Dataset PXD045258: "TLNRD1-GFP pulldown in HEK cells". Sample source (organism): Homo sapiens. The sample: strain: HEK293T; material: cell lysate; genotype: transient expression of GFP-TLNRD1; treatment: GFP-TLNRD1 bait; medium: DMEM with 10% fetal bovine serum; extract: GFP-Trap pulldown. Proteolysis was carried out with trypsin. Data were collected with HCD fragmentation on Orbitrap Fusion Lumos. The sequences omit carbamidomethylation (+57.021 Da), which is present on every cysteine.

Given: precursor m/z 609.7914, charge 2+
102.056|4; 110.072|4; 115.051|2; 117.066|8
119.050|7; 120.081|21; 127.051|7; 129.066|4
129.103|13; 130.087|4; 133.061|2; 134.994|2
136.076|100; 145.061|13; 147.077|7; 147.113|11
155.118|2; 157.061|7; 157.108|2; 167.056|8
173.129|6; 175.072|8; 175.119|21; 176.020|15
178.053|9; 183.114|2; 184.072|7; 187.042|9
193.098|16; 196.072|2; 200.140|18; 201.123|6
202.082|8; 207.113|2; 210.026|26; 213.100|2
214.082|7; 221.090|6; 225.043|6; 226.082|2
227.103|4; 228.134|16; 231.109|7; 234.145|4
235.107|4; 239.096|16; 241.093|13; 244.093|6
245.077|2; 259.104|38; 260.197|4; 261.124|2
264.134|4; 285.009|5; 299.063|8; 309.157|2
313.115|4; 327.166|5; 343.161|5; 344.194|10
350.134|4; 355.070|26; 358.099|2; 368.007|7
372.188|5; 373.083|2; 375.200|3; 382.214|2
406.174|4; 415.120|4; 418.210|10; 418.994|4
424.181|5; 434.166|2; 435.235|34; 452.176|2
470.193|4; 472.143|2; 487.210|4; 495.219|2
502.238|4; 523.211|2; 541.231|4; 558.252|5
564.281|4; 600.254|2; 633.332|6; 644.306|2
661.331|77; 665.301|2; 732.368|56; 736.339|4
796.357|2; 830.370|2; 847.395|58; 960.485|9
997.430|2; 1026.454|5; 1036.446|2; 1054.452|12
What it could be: {"GSNLDAPEPYR": "high"}
PTMs: none
Chemical formula: C52H79N15O19
Precursor error: +0.5 ppm
Share of listed intensity explained: 58%
Bond coverage: 8 of 10
Measured neutral mass: 1217.568 Da
Peak assignments: 136.076 = imm Y, 661.331 = y5+, 847.395 = y7+, 732.368 = y6+, 259.104 = b3+, 435.235 = y3+, 175.119 = y1+, 200.140 = int NL-CO, 228.134 = int NL, 241.093 = b3-H2O+, 145.061 = b2+, 344.194 = a4+, 418.210 = y3-NH3+, 960.485 = y8+, 202.082 = int SN, 117.066 = a2+, 231.109 = a3+, 127.051 = b2-H2O+, 184.072 = int SN-H2O, 343.161 = int NLD, 1026.454 = b10-H2O+, 558.252 = b6+, 372.188 = b4+, 470.193 = b5-NH3+, 564.281 = y4+, 227.103 = int PE, 102.056 = imm E, 541.231 = b6-NH3+, 261.124 = int PY, 157.108 = y1-H2O+, 830.370 = y7-NH3+, 644.306 = y5-NH3+